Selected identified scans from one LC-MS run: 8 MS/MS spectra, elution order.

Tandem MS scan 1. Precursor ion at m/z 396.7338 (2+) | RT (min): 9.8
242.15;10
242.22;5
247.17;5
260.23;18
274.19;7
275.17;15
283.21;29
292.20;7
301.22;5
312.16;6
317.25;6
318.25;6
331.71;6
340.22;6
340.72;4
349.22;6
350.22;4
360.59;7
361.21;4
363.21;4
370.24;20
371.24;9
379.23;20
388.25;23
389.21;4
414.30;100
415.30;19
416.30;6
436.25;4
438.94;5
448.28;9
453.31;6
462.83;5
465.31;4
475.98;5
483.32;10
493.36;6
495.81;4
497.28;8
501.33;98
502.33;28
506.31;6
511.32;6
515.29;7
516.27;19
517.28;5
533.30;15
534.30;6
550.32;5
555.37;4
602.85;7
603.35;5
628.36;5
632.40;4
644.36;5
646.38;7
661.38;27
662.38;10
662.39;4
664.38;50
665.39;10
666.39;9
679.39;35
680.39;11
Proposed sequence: KYSPGKL
Match confidence: very strong
Mods: none
Elemental formula: C37H61N9O10
Explained peaks: 242.15 y2-H2O or y5-H2O(2+) | 260.23 y2 | 274.19 b2-H2O | 275.17 b2-NH3 | 292.20 b2 | 317.25 y3 | 361.21 b3-H2O | 379.23 b3 | 414.30 y4 | 415.30 y4 13C | 448.28 a4 | 483.32 y5-H2O | 501.33 y5 | 502.33 y5 13C | 515.29 b5-H2O | 516.27 b5-NH3 | 517.28 b5-NH3 13C | 533.30 b5 | 534.30 b5 13C | 644.36 b6-NH3 | 646.38 y6-H2O | 661.38 b6 | 662.38 b6 13C | 664.38 y6 | 665.39 y6 13C

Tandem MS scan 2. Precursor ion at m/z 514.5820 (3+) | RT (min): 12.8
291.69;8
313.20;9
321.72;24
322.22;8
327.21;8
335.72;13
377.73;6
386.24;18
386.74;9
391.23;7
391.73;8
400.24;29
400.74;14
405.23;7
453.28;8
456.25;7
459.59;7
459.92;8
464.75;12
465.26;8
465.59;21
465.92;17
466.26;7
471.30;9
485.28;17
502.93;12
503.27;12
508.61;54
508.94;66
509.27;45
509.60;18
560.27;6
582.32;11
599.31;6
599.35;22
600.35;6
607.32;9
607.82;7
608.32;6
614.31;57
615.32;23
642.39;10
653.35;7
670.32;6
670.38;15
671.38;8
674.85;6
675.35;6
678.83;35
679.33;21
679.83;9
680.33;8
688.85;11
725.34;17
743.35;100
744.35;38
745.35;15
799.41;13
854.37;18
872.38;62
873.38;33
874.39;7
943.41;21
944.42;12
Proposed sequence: GKREQAEEERYF
Match confidence: very strong
Mods: none
Elemental formula: C66H100N20O23
Explained peaks: 335.72 b6(2+) | 391.23 b7-H2O(2+) | 400.24 b7(2+) | 453.28 b4-H2O | 464.75 b8(2+) | 471.30 b4 | 485.28 y3 | 508.94 prec-H2O(3+) | 582.32 b5-NH3 | 599.35 b5 | 600.35 b5 13C | 607.32 b10(2+) | 614.31 y4 | 615.32 y4 13C | 653.35 b6-NH3 | 670.38 b6 | 671.38 b6 13C | 678.83 y10(2+) | 688.85 b11(2+) | 725.34 y5-H2O | 743.35 y5 | 744.35 y5 13C | 799.41 b7 | 872.38 y6 | 873.38 y6 13C | 943.41 y7 | 944.42 y7 13C

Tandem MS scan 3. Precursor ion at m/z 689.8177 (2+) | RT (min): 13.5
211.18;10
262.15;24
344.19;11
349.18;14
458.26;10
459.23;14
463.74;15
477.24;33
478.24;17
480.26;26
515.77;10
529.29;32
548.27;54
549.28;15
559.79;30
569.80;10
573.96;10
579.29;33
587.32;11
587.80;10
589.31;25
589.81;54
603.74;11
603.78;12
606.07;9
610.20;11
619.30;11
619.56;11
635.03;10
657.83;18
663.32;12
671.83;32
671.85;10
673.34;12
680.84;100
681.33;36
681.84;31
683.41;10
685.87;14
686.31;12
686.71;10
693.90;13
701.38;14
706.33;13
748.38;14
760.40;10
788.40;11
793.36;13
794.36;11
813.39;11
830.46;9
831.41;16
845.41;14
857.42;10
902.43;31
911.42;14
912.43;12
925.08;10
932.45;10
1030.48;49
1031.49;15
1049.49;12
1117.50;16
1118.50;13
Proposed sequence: SNQKAGSSAAGASGW
Match confidence: very strong
Mods: none
Elemental formula: C56H87N19O22
Explained peaks: 262.15 y2 | 349.18 y3 | 458.26 b4 | 459.23 y5-H2O | 477.24 y5 | 529.29 b5 | 548.27 y6 | 549.28 y6 13C | 589.31 y13(2+) | 619.30 y7 | 673.34 b7 | 680.84 prec-H2O(2+) | 706.33 y8 | 760.40 b8 | 793.36 y9 | 813.39 b9-H2O | 831.41 b9 | 902.43 b10 | 1030.48 b12 | 1049.49 y12 | 1117.50 b13 | 1118.50 b13 13C

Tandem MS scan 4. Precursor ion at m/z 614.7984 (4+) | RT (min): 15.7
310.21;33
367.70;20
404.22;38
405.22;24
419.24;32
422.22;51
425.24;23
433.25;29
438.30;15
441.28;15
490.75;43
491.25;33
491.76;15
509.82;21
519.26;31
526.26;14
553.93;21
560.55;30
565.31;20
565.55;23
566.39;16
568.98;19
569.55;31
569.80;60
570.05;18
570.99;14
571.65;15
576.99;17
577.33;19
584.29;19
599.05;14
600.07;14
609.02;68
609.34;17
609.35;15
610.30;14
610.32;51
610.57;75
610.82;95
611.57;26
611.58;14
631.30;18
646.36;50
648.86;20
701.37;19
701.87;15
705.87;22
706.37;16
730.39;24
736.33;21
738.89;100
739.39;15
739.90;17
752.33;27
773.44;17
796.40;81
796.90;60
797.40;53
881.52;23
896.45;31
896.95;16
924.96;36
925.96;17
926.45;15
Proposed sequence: HFHWGSLDGQGSEHTVDKKKY
Match confidence: very strong
Mods: none
Elemental formula: C110H158N32O33
Explained peaks: 310.21 y2 | 422.22 b3 | 433.25 b7(2+) | 438.30 y3 | 490.75 b8(2+) | 519.26 b9(2+) | 610.57 prec-H2O(4+) | 646.36 y11(2+) | 738.89 y13(2+) | 752.33 b6 | 796.40 y14(2+) | 881.52 y7 | 896.45 y16(2+) | 924.96 y17(2+)

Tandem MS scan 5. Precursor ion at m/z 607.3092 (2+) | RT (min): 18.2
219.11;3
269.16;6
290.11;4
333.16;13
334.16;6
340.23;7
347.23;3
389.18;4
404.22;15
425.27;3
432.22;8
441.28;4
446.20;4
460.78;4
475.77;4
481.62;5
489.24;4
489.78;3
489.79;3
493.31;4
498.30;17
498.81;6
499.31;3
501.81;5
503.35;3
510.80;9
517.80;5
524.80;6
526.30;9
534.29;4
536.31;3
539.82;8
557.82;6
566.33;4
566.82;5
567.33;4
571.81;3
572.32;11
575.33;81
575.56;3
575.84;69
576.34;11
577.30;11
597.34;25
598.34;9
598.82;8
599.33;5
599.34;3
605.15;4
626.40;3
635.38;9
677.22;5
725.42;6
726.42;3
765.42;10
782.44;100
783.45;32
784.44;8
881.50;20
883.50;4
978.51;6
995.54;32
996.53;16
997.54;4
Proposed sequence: AM(ox)NVGKARGFF
Match confidence: very strong
Mods: oxidation on M2
Elemental formula: C54H84N16O14S
Explained peaks: 219.11 b2 | 333.16 b3 | 404.22 a4 | 432.22 b4 | 441.28 y8(2+) | 489.24 b5 | 498.30 y9(2+) | 526.30 y4 | 571.81 y10(2+) | 597.34 y5 | 725.42 y6 | 726.42 y6 13C | 765.42 y7-NH3 | 782.44 y7 | 783.45 y7 13C | 881.50 y8 | 883.50 b9-H2O | 978.51 y9-NH3 | 995.54 y9 | 996.53 y9 13C

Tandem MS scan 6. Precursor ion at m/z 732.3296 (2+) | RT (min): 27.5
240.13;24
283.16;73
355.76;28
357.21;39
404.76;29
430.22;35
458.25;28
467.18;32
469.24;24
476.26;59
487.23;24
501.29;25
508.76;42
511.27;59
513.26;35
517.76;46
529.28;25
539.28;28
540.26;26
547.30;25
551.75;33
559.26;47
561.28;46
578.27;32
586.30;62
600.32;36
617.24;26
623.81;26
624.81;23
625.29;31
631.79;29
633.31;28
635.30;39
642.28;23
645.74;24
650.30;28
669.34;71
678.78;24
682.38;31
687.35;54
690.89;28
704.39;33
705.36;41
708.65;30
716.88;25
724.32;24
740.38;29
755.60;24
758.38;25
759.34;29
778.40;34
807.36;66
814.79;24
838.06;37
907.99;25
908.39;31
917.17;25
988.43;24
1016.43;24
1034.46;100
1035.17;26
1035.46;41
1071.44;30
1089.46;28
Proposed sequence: TSSVTAGTAEEFTY
Match confidence: very strong
Mods: none
Elemental formula: C63H94N14O26
Explained peaks: 283.16 y2 | 357.21 b4-H2O | 430.22 y3 | 458.25 b5-H2O | 476.26 b5 | 529.28 b6-H2O | 547.30 b6 | 559.26 y4 | 586.30 b7-H2O | 687.35 b8-H2O | 705.36 b8 | 758.38 b9-H2O | 759.34 y6 | 988.43 y9 | 1016.43 b11-H2O | 1034.46 b11 | 1071.44 y10-H2O | 1089.46 y10

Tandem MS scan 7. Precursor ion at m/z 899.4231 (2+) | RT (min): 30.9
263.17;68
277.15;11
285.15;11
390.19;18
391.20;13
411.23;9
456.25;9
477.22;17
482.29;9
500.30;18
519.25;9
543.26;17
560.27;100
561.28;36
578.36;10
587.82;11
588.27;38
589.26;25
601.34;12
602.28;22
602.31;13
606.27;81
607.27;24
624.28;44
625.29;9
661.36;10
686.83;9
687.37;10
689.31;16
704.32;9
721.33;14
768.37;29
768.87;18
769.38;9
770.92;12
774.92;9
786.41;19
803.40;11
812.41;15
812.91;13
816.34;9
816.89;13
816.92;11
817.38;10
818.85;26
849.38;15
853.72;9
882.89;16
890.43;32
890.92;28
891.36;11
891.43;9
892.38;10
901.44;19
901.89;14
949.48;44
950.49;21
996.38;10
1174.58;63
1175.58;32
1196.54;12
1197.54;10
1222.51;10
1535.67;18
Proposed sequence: SSQSSFPQPHLPGGQPF
Match confidence: strong
Mods: none
Elemental formula: C81H116N22O25
Explained peaks: 263.17 y2 | 285.15 b3-H2O | 390.19 b4 | 391.20 y3 | 477.22 b5 | 588.27 y11(2+) | 602.28 y6 | 606.27 b6-H2O | 624.28 b6 | 625.29 b6 13C | 661.36 y12(2+) | 704.32 b7-NH3 | 721.33 b7 | 768.37 b15(2+) | 812.41 y15(2+) | 816.89 b16(2+) | 849.38 b8 | 890.43 prec-H2O(2+) | 949.48 y9 | 950.49 y9 13C | 1174.58 y11 | 1175.58 y11 13C | 1196.54 b11 | 1197.54 b11 13C | 1535.67 b15

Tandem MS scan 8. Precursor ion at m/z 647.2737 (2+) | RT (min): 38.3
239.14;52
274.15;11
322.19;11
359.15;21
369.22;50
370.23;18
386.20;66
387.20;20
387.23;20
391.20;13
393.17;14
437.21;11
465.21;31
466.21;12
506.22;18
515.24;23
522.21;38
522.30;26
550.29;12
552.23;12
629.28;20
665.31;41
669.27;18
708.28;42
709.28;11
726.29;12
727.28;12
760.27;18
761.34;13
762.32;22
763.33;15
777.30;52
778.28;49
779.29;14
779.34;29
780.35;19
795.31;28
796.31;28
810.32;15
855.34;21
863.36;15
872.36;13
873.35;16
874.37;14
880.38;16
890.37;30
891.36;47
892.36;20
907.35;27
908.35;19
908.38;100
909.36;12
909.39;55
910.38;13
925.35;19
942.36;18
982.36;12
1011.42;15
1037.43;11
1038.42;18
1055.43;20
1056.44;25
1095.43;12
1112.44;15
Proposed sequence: ISWYDNEFGY
Match confidence: very strong
Mods: none
Elemental formula: C62H76N12O19
Explained peaks: 239.14 y2 | 359.15 a3 | 369.22 b3-H2O | 370.23 b3-H2O 13C | 386.20 y3 | 387.20 b3 | 515.24 y4 | 522.30 a4 | 550.29 b4 | 629.28 y5 | 665.31 b5 | 726.29 y6-H2O | 727.28 y6-NH3 | 762.32 b6-NH3 | 880.38 a7 | 890.37 b7-H2O or y7-NH3 | 891.36 b7-NH3 | 892.36 b7-NH3 13C | 907.35 y7 | 908.38 b7 | 909.36 b7 13C | 1037.43 b8-H2O | 1038.42 b8-NH3 | 1055.43 b8 | 1095.43 b9-NH3 | 1112.44 b9

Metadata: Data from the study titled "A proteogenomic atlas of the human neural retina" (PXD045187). organism=Homo sapiens. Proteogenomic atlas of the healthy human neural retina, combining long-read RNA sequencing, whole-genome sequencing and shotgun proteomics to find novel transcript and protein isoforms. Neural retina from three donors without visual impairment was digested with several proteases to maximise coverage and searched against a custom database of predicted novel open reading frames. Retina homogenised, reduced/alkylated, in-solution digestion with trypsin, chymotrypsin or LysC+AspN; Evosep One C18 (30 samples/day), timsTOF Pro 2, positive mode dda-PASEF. Experimental condition: material: neural retina; clinical group: healthy (no visual impairment). The proteins were cleaved with chymotrypsin. Spectra from timsTOF Pro 2. Fragment tolerance: 0.5 m/z.